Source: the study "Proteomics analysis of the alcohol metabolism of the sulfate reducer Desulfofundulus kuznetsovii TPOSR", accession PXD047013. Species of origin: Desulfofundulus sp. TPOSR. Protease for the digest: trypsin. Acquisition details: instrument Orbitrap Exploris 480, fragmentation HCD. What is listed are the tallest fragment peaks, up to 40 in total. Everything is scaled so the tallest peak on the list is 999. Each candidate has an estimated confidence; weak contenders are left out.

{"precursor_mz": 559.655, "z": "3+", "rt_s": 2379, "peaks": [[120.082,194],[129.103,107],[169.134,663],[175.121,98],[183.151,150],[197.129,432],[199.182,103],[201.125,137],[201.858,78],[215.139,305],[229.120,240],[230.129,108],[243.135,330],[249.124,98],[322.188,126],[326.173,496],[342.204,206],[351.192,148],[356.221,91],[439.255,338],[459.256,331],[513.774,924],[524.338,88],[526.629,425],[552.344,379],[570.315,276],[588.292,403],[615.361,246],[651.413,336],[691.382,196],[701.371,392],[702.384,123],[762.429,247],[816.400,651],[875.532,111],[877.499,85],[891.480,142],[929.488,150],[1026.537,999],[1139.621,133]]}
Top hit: VPVEILPIDLEHFR
Est. probability: 0.99
Formula: C79H125N19O21
Calculated mass: 1675.9297 Da
Backbone bonds with an ion: 12 of 13
From protein: DUF1638 domain-containing protein (SAMN02745219_01781, A0A1M6GPN2)
Position in protein: 163-176
Residues whose order the peaks leave open: E4-I5
Fragment matches:
1026.537	y8
513.774	y8^2+
169.134	a2
816.400	y6
326.173	PVE internal
197.129	b2
526.629	y13^3+
588.292	y4
701.371	y5
552.344	PVEIL internal
439.255	PVEI internal
651.413	b6
243.135	EI internal
215.139	EI-28 internal
570.315	y9^2+
229.120	VE internal
342.204	VEI internal
691.382	y11^2+
120.082	immonium F
929.488	y7
351.192	y5^2+
201.125	VE-28 internal
1139.621	y9
322.188	y2
230.129	y3^2+
175.121	y1
356.221	EIL internal